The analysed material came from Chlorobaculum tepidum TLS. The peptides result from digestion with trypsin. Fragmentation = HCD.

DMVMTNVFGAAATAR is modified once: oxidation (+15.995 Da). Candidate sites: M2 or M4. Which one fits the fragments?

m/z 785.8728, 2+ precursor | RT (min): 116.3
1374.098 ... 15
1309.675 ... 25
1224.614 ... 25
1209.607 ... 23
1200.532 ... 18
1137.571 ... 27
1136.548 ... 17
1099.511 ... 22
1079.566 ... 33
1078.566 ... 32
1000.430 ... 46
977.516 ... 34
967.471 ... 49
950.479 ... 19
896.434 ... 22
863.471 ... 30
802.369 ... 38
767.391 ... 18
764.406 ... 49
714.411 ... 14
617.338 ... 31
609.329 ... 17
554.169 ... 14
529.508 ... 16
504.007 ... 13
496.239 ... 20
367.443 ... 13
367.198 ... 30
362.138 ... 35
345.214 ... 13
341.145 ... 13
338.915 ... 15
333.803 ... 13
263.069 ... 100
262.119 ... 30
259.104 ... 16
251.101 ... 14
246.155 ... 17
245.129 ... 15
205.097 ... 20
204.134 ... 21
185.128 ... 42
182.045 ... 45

Fits M2, not M4: b2 at 263.069, b3 at 362.138 and y12 at 1209.607. The modification is located at M2, i.e. DM[Oxidation]VMTNVFGAAATAR.

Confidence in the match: confident, 99%
Peak labels:
b2: 263.069
y8: 764.406
b3: 362.138
y10: 977.516
y11 M+1: 1079.566
y11: 1078.566
y7: 617.338
y9: 863.471
y12: 1209.607
y2: 246.155
Likely co-fragmented peptide: LAYSGIAESAIEYGK [z=2] - b2 185.128, y2 204.134, y3 367.198, y4 496.239, y7 767.391, y8 896.434, y9 967.471, y11 1137.571, y12 1224.614